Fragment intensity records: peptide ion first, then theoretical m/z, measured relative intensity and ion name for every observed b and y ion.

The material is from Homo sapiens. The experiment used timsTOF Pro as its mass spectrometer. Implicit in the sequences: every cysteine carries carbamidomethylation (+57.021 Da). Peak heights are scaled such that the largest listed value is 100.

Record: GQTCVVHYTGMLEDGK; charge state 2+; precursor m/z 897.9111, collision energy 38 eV
448.204 24 y4
546.234 100 b5
561.288 49 y5
645.302 26 b6
692.328 20 y6
749.350 29 y7
782.361 74 b7
850.398 24 y8
945.425 81 b8
1013.461 47 y9
1046.472 44 b9
1150.520 58 y10
1234.534 40 b11
1249.588 11 y11
1348.657 12 y12
1476.661 49 b13
1591.688 31 b14
1648.709 10 b15

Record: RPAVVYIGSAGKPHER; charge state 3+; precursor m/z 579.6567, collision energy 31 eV
304.162 39 y2
397.717 76 y7 2+
441.220 23 y3
469.744 37 y9 2+
523.335 74 b5
538.273 100 y4
686.398 98 b6
706.886 34 y13 2+
723.390 33 y6
781.926 26 b15 2+
794.427 50 y7
799.482 30 b7
856.504 35 b8
881.459 34 y8
938.480 30 y9
1014.573 30 b10
1051.564 17 y10
1071.595 28 b11
1199.690 21 b12

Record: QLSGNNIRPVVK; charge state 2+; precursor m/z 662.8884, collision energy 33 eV
242.150 100 b2
246.181 36 y2
442.302 66 y4
598.404 98 y5
711.488 19 y6
883.474 95 b8
939.573 83 y8
996.595 71 y9
1079.596 62 b10
1083.627 36 y10
1178.664 59 b11

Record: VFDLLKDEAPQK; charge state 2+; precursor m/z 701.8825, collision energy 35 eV
362.171 44 b3
372.224 100 y3
475.255 62 b4
572.304 61 y5
588.339 47 b5
687.331 11 y6
815.426 36 y7
831.461 54 b7
1303.689 22 y11